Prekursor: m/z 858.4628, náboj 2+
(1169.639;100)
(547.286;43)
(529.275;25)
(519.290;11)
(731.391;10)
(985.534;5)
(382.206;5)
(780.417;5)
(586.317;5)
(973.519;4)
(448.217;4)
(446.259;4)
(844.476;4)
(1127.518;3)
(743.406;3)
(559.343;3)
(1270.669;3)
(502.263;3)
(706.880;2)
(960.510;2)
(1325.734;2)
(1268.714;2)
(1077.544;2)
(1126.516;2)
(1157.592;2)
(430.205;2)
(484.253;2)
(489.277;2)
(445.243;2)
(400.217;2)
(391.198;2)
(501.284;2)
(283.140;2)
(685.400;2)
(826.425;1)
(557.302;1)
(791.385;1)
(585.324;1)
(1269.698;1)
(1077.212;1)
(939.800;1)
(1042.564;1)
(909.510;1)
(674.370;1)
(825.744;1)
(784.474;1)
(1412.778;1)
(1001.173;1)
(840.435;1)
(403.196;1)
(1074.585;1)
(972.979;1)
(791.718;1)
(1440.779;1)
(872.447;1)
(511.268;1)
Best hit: GVFSGVPVQ(deam)IGN(deam)IGLEK (prob. 0.99)
Elemental formula: C78H126N18O25 | Error: -1.8 ppm | Intensity explained: 82% | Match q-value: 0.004 | Residues whose order the peaks leave open: G1-V2, P7-V8, G14-L15, E16-K17
Peak identities:
- y4, 446.259
- y5, 559.343
- y6, 674.370
- y7, 731.391
- y8, 844.476
- y9, 973.519
- y11, 1169.639
- y11++, 585.324
- y12, 1268.714
- y13, 1325.734
- y14, 1412.778
- y14++, 706.880
- y15++, 780.417
- b4, 391.198
- b5, 448.217
- b6, 547.286
- b8, 743.406
- b9, 872.447
- b10, 985.534
- b11, 1042.564
- b12, 1157.592
- b13, 1270.669
- b15, 1440.779
- b5-H2O, 430.205
- b6-H2O, 529.275
- a6, 519.290

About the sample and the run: Digested with trypsin. Tandem mass spectra were obtained on LTQ Orbitrap Velos by means of CID fragmentation.